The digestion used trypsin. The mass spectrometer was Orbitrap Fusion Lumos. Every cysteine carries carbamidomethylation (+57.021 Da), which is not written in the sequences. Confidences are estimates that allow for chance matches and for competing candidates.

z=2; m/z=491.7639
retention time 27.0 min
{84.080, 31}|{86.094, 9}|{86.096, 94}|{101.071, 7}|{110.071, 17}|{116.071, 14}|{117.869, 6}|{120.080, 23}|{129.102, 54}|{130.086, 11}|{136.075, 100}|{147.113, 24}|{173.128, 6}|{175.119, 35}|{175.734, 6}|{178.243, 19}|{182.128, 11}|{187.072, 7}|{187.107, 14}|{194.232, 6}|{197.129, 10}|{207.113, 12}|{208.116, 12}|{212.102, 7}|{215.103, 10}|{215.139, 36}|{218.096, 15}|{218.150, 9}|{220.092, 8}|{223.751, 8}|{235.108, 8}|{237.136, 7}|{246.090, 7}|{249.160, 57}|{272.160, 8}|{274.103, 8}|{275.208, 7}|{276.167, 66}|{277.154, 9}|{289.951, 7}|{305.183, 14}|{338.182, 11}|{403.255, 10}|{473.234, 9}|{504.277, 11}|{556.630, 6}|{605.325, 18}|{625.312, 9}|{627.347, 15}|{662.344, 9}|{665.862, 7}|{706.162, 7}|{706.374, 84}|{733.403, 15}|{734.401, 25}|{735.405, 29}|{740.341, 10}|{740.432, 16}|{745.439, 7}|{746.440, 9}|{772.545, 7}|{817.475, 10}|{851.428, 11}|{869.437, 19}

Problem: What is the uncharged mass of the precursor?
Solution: 981.513 Da, which is the difference m/z − 1.00728 multiplied by 2.

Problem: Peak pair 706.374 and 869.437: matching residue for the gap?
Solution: Taking the difference yields 163.063, in agreement with tyrosine (Y), residue mass 163.063.

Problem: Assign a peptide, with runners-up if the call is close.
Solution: IYTTIDTR, 0.99

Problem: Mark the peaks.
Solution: [(86.096, "imm. L/I"), (136.075, "imm. Y"), (175.119, "y1"), (197.129, "internal TI-H2O"), (215.139, "internal TI"), (249.160, "a2"), (276.167, "y2"), (277.154, "b2"), (504.277, "y4"), (605.325, "y5"), (706.374, "y6"), (851.428, "y7-H2O"), (869.437, "y7")]

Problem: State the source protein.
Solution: Transglycosylase (CTM59_02325, A0A2M8TM29), residues 334 to 341; the same sequence is also encoded elsewhere (other genes: 13).

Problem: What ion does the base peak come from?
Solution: m/z 136.075 is labelled imm. Y, which refers to the immonium ion of tyrosine.

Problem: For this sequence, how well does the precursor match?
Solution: Calculation gives m/z 491.7638, hence an error of +0.1 ppm.

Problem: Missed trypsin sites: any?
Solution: No missed sites.